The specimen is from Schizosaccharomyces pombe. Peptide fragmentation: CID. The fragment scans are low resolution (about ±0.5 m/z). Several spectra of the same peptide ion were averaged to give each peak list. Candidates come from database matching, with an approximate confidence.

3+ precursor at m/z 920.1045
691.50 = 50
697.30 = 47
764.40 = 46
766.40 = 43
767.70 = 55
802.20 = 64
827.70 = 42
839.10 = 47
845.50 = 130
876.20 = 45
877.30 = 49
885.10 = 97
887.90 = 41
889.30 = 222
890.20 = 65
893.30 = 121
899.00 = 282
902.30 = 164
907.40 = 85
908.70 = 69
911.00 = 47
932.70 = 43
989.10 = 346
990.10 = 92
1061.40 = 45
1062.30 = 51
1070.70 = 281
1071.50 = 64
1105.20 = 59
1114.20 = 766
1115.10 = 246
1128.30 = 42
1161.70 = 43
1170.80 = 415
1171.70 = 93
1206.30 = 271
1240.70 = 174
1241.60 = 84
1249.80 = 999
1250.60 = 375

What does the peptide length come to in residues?
25 residues long.

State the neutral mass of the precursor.
The neutral mass is 2757.292 Da, from (m/z − 1.00728) × 3.

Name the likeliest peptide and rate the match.
LM(+15.99)SALSYLSSSAFQQSQTDHQLGDK
Reliability: 99%
Other candidates: nothing close

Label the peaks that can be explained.
697.30 = y6, 764.40 = b7-H2O, 766.40 = y13 2+, 845.50 = y15 2+, 889.30 = y16 2+, 932.70 = y17 2+, 989.10 = y18 2+, 1070.70 = y19 2+, 1114.20 = y20 2+, 1170.80 = y21 2+, 1206.30 = y22 2+, 1249.80 = y23 2+

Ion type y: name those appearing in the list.
y6, y13, y15, y16, y17, y18, y19, y20, y21, y22 and y23.

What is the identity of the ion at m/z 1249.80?
Ion: y23 2+. m/z: 1249.80. Corresponds to the last 23 residues (SALSYLSSSAFQQSQTDHQLGDK), charge 2+.

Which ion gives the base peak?
m/z 1249.80, ion y23 2+, the last 23 residues (SALSYLSSSAFQQSQTDHQLGDK), charge 2+.

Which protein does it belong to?
rDNA transcriptional regulator pol5 (pol5, O60094), residues 483 to 507.